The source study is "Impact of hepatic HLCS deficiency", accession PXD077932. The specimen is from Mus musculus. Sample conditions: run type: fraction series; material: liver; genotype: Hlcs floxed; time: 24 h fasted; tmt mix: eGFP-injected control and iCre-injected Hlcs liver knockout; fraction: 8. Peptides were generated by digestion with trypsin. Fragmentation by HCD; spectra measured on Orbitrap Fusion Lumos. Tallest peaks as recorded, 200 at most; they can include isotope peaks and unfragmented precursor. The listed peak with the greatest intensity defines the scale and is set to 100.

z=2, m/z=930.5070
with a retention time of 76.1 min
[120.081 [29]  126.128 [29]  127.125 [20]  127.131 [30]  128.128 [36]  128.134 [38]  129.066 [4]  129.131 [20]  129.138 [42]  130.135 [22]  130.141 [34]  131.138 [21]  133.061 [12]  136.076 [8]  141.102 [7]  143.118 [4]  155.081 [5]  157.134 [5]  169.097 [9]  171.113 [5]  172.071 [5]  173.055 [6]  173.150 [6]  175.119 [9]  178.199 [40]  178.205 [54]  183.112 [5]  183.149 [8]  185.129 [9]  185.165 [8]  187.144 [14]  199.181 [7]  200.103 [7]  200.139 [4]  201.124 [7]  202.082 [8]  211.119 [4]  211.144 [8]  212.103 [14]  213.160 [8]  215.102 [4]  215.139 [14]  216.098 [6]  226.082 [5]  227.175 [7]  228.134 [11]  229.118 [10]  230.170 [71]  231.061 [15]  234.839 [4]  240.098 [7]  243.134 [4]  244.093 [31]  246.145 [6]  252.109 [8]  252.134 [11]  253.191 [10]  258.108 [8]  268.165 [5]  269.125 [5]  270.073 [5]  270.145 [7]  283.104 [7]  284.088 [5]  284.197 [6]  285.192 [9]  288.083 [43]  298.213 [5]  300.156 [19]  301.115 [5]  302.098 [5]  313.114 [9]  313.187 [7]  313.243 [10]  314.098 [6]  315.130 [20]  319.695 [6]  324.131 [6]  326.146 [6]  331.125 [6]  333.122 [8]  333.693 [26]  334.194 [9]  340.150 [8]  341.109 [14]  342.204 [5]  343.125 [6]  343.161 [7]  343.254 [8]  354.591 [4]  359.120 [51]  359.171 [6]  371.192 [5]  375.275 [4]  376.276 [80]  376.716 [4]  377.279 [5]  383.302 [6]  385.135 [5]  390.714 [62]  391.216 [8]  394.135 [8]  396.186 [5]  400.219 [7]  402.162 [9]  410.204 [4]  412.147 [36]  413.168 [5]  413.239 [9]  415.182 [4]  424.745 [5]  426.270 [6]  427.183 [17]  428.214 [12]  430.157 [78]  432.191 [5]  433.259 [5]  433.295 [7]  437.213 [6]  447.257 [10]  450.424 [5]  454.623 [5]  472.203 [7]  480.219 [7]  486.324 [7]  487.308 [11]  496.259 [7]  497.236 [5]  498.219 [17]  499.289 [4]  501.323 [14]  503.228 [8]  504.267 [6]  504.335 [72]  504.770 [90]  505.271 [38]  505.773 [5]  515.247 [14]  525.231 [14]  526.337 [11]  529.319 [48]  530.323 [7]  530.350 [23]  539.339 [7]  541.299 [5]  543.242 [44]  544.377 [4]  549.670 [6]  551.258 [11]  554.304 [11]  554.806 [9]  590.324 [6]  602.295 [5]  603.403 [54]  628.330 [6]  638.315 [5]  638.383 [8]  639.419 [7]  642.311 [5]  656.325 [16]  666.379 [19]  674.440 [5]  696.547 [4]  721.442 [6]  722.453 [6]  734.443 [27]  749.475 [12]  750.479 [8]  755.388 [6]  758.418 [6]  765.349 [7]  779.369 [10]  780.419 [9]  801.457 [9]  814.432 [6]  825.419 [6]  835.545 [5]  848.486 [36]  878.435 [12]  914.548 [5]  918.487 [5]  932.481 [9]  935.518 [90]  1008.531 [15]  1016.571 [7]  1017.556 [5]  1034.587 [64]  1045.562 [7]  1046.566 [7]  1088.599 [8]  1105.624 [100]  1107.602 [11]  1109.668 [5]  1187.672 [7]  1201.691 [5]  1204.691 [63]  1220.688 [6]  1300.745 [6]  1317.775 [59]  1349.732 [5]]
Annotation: 1105.624 is y8, 935.518 is y6, 376.276 is y1, 430.157 is b5, 504.335 is y2, 230.170 is cleaved tag, 1034.587 is y7, 1204.691 is y9, 1317.775 is y10, 603.403 is y3, 359.120 is b4, 543.242 is b6, 288.083 is b3, 129.138 is reporter ion, 128.134 is reporter ion, 412.147 is b5-18, 128.128 is reporter ion, 848.486 is y5, 130.141 is reporter ion, 244.093 is internal-DGA, 127.131 is reporter ion, 126.128 is reporter ion, 734.443 is y4, 130.135 is reporter ion, 131.138 is reporter ion, 315.130 is internal-DGAA, 127.125 is reporter ion, 129.131 is reporter ion, 656.325 is b7, 231.061 is b2, 341.109 is b4-18, 515.247 is a6, 525.231 is b6-18, 487.308 is y2-17, 228.134 is internal-VQ, 402.162 is a5, 185.129 is internal-AI, 213.160 is internal-LV, 333.122 is internal-SNM, 202.082 is internal-SN, 185.165 is internal-LV-28, 1088.599 is y8-17, 199.181 is internal-IL-28, 227.175 is internal-IL, 313.187 is internal-GAAI, 1187.672 is y9-17, 486.324 is y2-18, 200.103 is internal-GAA, 1016.571 is y7-18, 628.330 is a7, 1300.745 is y10-17, 331.125 is a4, 173.055 is internal-DG, 284.197 is internal-LVA, 755.388 is b8, 1017.556 is y7-17, 918.487 is y6-17, 157.134 is internal-AI-28, 432.191 is internal-VSNM, 298.213 is internal-AIL, 638.315 is b7-18, 377.279 is y1 13C, 171.113 is internal-VA, 270.073 is b3-18, 200.139 is internal-VQ-28, 129.066 is internal-GA, 143.118 is internal-VA-28
ID: DDGAAILVAVSNMVQK(tmt)
Estimated confidence: very strong
Modifications: a TMT 6/10/11-plex tag on K16
Elemental formula: C77[13C]4H139N20[15N]O26S
Calculated mass: 1859.0025 Da
Backbone bonds with an ion: 14 of 15
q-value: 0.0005
Protein match: NADH-ubiquinone oxidoreductase 75 kDa subunit, mitochondrial (Ndufs1, Q91VD9)
Protein positions: 484-499
Protein's organism: Mus musculus
Precursor neutral mass: 1858.999 Da